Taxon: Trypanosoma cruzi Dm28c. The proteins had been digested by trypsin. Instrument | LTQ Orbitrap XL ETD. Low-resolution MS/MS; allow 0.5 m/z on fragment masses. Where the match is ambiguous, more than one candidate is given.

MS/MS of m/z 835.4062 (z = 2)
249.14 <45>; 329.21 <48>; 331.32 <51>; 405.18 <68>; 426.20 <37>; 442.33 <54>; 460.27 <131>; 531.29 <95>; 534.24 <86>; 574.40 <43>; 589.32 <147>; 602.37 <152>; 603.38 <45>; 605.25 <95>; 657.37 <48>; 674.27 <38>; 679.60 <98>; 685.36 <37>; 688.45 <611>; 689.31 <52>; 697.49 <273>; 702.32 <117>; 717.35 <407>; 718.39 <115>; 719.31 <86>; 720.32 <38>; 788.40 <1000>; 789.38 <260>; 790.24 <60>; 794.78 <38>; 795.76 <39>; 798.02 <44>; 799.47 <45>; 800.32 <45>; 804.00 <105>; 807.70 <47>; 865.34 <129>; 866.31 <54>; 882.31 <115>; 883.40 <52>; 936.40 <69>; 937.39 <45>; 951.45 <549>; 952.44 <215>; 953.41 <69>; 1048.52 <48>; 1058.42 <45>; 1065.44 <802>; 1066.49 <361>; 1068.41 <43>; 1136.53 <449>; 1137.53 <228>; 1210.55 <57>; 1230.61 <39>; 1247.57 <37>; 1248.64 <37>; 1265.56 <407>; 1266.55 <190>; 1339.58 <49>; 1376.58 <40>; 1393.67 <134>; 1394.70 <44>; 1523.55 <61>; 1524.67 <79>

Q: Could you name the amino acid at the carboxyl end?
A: Residue: lysine (K).

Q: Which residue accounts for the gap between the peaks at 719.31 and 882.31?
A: Spacing 163.00 -> tyrosine (Y), residue mass 163.06.

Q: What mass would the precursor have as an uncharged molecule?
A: Mass (neutral) 1668.798 Da, computed as (m/z − 1.00728) × 2.

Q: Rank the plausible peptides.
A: YLQEANYADAAEALK
Conf.: confident
Other possibilities: none close

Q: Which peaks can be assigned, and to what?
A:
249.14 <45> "a2"; 329.21 <48> "?"; 331.32 <51> "y3"; 405.18 <68> "b3"; 426.20 <37> "?"; 442.33 <54> "y4-H2O"; 460.27 <131> "y4"; 531.29 <95> "y5"; 534.24 <86> "b4"; 574.40 <43> "?"; 589.32 <147> "?"; 602.37 <152> "y6"; 603.38 <45> "y6 isotope"; 605.25 <95> "b5"; 657.37 <48> "?"; 674.27 <38> "?"; 679.60 <98> "?"; 685.36 <37> "?"; 688.45 <611> "y13-H2O^2"; 689.31 <52> "?"; 697.49 <273> "y13^2"; 702.32 <117> "b6-NH3"; 717.35 <407> "y7"; 718.39 <115> "y7 isotope"; 719.31 <86> "b6"; 720.32 <38> "b6 isotope"; 788.40 <1000> "y8"; 789.38 <260> "y8 isotope"; 790.24 <60> "?"; 794.78 <38> "?"; 795.76 <39> "?"; 798.02 <44> "?"; 799.47 <45> "?"; 800.32 <45> "?"; 804.00 <105> "?"; 807.70 <47> "?"; 865.34 <129> "b7-NH3"; 866.31 <54> "b7-NH3 isotope"; 882.31 <115> "b7"; 883.40 <52> "b7 isotope"; 936.40 <69> "b8-NH3"; 937.39 <45> "b8-NH3 isotope"; 951.45 <549> "y9"; 952.44 <215> "y9 isotope"; 953.41 <69> "b8"; 1048.52 <48> "y10-NH3"; 1058.42 <45> "?"; 1065.44 <802> "y10"; 1066.49 <361> "y10 isotope"; 1068.41 <43> "b9"; 1136.53 <449> "y11"; 1137.53 <228> "y11 isotope"; 1210.55 <57> "b11"; 1230.61 <39> "?"; 1247.57 <37> "y12-H2O"; 1248.64 <37> "y12-NH3"; 1265.56 <407> "y12"; 1266.55 <190> "y12 isotope"; 1339.58 <49> "b12"; 1376.58 <40> "y13-NH3"; 1393.67 <134> "y13"; 1394.70 <44> "y13 isotope"; 1523.55 <61> "b14"; 1524.67 <79> "?"

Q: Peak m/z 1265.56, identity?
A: m/z 1265.56 = y12; the last 12 residues (EANYADAAEALK), charge 1+.

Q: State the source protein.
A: Uncharacterized protein (C3747_1g233, A0A2V2XNI4), residues 18 to 32; number of other genes with the same peptide: 1.

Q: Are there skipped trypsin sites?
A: The peptide contains none.